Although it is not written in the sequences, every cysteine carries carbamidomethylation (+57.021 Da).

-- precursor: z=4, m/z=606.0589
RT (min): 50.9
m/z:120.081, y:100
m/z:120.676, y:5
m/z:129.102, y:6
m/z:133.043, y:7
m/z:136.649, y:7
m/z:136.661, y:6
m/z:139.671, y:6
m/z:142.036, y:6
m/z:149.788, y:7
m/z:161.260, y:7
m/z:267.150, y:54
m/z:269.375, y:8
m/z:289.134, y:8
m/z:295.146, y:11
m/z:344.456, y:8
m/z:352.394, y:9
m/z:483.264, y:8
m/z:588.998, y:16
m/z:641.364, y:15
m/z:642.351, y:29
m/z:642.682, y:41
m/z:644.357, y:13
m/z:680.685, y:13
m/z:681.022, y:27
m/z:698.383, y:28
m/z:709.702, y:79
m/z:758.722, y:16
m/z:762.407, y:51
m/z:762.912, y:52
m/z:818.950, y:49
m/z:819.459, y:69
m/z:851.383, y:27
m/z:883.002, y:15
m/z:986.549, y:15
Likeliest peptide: FFSDCKIQNGAQGIRFIYTR (prob. 90%)
Precursor mass error: +0.2 ppm; Intensity explained: 75%; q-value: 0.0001; Measured neutral mass: 2420.206 Da; Order not fixed by the main ion series: G10-R20
Matched peaks: y(11)++ 641.364 | y(12)++ 698.383 | y(13)++ 762.407 | y(14)++ 818.950 | y(15)++ 883.002 | y(15)+++ 588.998 | y(16)+++ 642.351 | y(17)+++ 680.685 | y(18)+++ 709.702 | y(19)+++ 758.722 | b(2)+ 295.146 | a(2)+ 267.150 | CK internal 289.134 | imm(F) 120.081 | imm(C(cam)) 133.043 | y(16)+++ 13C 642.682 | y(17)+++ 13C 681.022 | y(13)++ 13C 762.912

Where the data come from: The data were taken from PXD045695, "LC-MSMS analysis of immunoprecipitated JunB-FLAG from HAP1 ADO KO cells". Sampled organism(s): Homo sapiens. Conditions of this sample: strain: HAP1; material: cells; genotype: ADO knockout, transfected with JUNB-FLAG plasmid; health: chronic myelogenous leukemia derived cell line; treatment: non-targeting control siRNA; dose: 25 nM siRNA; medium: IMDM; extract: JUNB-FLAG immunoprecipitation (Flag-Trap), Arg-C digest. Which instrument and fragmentation? Orbitrap Eclipse and HCD.